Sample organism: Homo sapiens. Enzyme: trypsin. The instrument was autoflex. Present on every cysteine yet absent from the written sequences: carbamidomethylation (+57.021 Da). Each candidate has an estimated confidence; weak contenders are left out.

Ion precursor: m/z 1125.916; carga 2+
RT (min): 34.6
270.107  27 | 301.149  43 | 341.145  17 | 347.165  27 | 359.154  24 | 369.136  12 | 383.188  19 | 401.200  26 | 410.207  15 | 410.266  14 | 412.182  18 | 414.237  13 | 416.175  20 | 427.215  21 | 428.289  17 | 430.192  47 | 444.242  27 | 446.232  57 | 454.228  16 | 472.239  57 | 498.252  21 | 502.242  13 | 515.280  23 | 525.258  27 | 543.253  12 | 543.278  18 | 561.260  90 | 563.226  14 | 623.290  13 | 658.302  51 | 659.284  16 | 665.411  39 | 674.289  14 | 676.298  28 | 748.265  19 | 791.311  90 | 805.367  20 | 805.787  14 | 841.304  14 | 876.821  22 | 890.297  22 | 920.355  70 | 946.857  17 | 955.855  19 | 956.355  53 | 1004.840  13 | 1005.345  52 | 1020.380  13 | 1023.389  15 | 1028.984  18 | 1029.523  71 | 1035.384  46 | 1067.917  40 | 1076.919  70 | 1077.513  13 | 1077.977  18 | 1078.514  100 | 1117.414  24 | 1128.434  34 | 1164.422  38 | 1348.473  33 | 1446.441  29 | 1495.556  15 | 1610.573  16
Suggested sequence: LESAAADFS(ph)DEDEDDDVDGR
Match probability: 99%
Molecular formula: C86H128N23O46P
Explained intensity: 59%
Backbone bonds with an ion: 14 of 19
Species: Homo sapiens
Cleavage: one end was not made by the enzyme
Fragment matches: 301.149 = internal-SAAA, 347.165 = y3, 359.154 = internal-ESAA, 383.188 = b4-H2O, 401.200 = b4, 444.242 = a5, 446.232 = y4, 454.228 = b5-H2O, 472.239 = b5, 515.280 = a6, 525.258 = b6-H2O, 543.253 = y5-H2O, 543.278 = b6, 561.260 = y5, 658.302 = b7, 676.298 = y6, 748.265 = y13-H3PO4²⁺, 791.311 = y7, 805.367 = b8, 805.787 = y14-H3PO4²⁺, 841.304 = y15-H3PO4²⁺, 876.821 = y16-H3PO4²⁺, 890.297 = y15²⁺, 920.355 = y8, 955.855 = y18-H3PO4²⁺, 1004.840 = y18²⁺, 1020.380 = y19-H3PO4²⁺, 1035.384 = y9, 1076.919 = precursor-H3PO4²⁺, 1117.414 = precursor-NH3²⁺, 1164.422 = y10, 1348.473 = y12-H3PO4, 1446.441 = y12, 1495.556 = y13-H3PO4, 1610.573 = y14-H3PO4